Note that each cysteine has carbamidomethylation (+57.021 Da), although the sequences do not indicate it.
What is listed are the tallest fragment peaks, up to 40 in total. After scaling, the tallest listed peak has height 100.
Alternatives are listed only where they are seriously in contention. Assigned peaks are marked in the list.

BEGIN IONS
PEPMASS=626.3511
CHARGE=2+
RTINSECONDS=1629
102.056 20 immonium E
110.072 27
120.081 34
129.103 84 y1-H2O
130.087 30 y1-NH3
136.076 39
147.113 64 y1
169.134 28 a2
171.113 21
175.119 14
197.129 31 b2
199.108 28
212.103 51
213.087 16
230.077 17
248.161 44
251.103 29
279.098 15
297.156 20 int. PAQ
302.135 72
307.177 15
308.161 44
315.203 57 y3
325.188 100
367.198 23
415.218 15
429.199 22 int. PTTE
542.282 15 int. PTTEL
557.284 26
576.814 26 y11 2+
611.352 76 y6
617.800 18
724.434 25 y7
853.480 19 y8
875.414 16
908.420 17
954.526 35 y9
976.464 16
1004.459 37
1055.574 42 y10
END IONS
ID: VPTTELPAQPAK (99%)
Mods: none | Elemental formula: C56H94N14O18 | Calculated monoisotopic mass: 1250.6871 Da | Precursor mass error: +0.5 ppm | Intensity explained: 45% | Backbone bonds with an ion: 8 of 11 | Protein match: Charged multivesicular body protein 4b-like (LOC116300389, A0A6P8IEC3) | Location: 186-197 | Stretches of unproven order: P7-Q9, P10-A11

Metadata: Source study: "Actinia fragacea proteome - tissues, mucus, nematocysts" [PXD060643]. Species: Actinia fragacea. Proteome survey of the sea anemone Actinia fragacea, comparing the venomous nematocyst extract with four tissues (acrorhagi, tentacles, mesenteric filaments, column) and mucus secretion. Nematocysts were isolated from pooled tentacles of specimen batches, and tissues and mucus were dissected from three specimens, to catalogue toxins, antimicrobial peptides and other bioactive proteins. Sample details: extract: SDT buffer protein extract, trypsin digest. Proteolytic enzyme: trypsin. Mass spectrometer: Q Exactive HF. Fragmentation method: HCD.